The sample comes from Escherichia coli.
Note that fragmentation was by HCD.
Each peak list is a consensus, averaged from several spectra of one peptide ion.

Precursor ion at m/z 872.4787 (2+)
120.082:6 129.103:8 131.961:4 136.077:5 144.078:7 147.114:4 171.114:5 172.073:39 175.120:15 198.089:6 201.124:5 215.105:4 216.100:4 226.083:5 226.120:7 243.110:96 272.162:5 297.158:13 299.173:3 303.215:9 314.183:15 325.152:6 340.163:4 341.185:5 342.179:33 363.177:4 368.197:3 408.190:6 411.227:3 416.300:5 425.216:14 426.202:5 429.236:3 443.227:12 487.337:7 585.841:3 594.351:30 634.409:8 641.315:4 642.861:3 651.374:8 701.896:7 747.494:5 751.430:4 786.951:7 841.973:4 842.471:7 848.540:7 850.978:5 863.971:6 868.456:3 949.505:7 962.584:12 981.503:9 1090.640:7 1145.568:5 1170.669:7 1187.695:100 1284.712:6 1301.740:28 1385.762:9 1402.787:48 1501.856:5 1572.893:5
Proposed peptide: [Carbamyl]-QAVTNPQNTLFAIKR - confident, 99%
Elemental formula: C76H126N24O23
Protein match: Chaperone protein DnaK (dnaK, P0A6Y8)
Protein's organism: Escherichia coli
Fragment assignments:
m/z 175.120: y1
m/z 303.215: y2
m/z 416.300: y3
m/z 487.337: y4
m/z 634.409: y5
m/z 747.494: y6
m/z 848.540: y7
m/z 962.584: y8
m/z 1090.640: y9
m/z 1187.695: y10
m/z 594.351: y10(2+)
m/z 1301.740: y11
m/z 651.374: y11(2+)
m/z 1402.787: y12
m/z 701.896: y12(2+)
m/z 1501.856: y13
m/z 751.430: y13(2+)
m/z 1572.893: y14
m/z 786.951: y14(2+)
m/z 172.073: b1
m/z 243.110: b2
m/z 342.179: b3
m/z 443.227: b4
m/z 1170.669: y10-NH3
m/z 585.841: y10-NH3(2+)
m/z 1284.712: y11-NH3
m/z 642.861: y11-NH3(2+)
m/z 1385.762: y12-NH3
m/z 226.083: b2-NH3
m/z 325.152: b3-NH3
m/z 425.216: b4-H2O
m/z 426.202: b4-NH3
m/z 144.078: a1
m/z 314.183: a3
m/z 863.971: precursor-NH3(2+)
m/z 171.114: internal AV
m/z 198.089: internal TN-H2O
m/z 201.124: internal VT
m/z 216.100: internal TN
m/z 226.120: internal PQ
m/z 272.162: internal AVT
m/z 340.163: internal NPQ
m/z 120.082: imm(F)